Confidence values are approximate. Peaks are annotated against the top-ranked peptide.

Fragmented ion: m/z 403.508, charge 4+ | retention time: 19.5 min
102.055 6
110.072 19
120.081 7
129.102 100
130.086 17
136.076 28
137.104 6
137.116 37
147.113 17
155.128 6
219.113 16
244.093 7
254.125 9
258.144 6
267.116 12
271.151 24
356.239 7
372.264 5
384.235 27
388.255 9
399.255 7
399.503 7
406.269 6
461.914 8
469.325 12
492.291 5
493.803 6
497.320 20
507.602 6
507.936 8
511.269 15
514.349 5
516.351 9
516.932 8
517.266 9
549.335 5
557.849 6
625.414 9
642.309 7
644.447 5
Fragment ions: 147.113: y1+; 388.255: y3+; 516.351: y4+; 644.447: y5+; 372.264: y6++; 493.803: y8++; 557.849: y9++; 271.151: b2+; 384.235: b3+; 497.320: b4+; 625.414: b5+; 129.102: y1-H2O+; 130.086: y1-NH3+; 258.144: y2-NH3+; 549.335: y9-NH3++; 254.125: b2-NH3+; 356.239: a3+; 469.325: a4+; 102.055: immonium E
Leading candidate: NRIIKNEVKKLQK 99%
Protein: Large ribosomal subunit protein eL14 (RPL14, P50914); Residues: 120-132; Precursor neutral mass: 1610.003 Da; Residues the ladder does not order: N1-R2, N6-E7, L11-Q12

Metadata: The sample was prepared from Homo sapiens. Experimental condition: material: cell lysate; method: SILAC, Q Exactive; silac pair: MCF-10A vs MCF-7. Proteolytic enzyme: trypsin. The data were collected using HCD fragmentation.